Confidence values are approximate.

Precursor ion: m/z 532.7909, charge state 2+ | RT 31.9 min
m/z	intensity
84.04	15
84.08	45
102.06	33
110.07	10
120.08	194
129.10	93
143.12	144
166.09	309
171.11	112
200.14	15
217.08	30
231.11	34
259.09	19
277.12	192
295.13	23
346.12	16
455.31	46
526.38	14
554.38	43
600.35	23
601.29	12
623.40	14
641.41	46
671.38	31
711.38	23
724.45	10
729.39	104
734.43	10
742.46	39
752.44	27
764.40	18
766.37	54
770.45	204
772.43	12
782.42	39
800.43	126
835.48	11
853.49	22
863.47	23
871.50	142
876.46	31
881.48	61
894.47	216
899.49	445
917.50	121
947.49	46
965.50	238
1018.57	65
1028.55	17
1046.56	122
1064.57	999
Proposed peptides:
1. VAKRVSEEF [99%]
Calculated monoisotopic mass: 1063.5662 Da
Share of listed intensity explained: 80%
Protein: ATP-dependent RNA helicase DHX8 (DHX8, Q14562)
Protein positions: 626-634
Species: Homo sapiens
Measured neutral mass: 1063.567 Da
Peak assignments:
84.04	15	imm(E-H2O)
84.08	45	imm(K-NH3)
102.06	33	imm(E)
110.07	10	?
120.08	194	imm(F)
129.10	93	?
143.12	144	a2
166.09	309	y1
171.11	112	b2
200.14	15	int(AK)
217.08	30	int(SE)
231.11	34	?
259.09	19	int(EE)
277.12	192	y2-H2O
295.13	23	y2
346.12	16	int(SEE)
455.31	46	b4
526.38	14	a5
554.38	43	b5
600.35	23	?
601.29	12	?
623.40	14	b6-H2O
641.41	46	b6
671.38	31	?
711.38	23	?
724.45	10	?
729.39	104	?
734.43	10	?
742.46	39	a7
752.44	27	b7-H2O
764.40	18	?
766.37	54	y6
770.45	204	b7
772.43	12	?
782.42	39	?
800.43	126	?
835.48	11	?
853.49	22	?
863.47	23	?
871.50	142	a8
876.46	31	y7-H2O
881.48	61	b8-H2O
894.47	216	y7
899.49	445	b8
917.50	121	?
947.49	46	y8-H2O
965.50	238	y8
1018.57	65	?
1028.55	17	?
1046.56	122	?
1064.57	999	precursor

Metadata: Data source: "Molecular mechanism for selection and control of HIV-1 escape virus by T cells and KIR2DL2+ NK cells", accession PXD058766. Species listed for the study: Homo sapiens and Human immunodeficiency virus 1. Experimental condition: strain: CD4.221-C*12:02; material: B lymphoblastoid cells; treatment: HIV-1 NL4-3 PolV472A infection; genotype: virus Pol V472A mutant; time: 3 days post infection; extract: HLA class I peptides (W6/32 immunoprecipitation); fraction: even fraction pool. Undigested sample; no protease applied. Analysis was carried out on Q Exactive HF.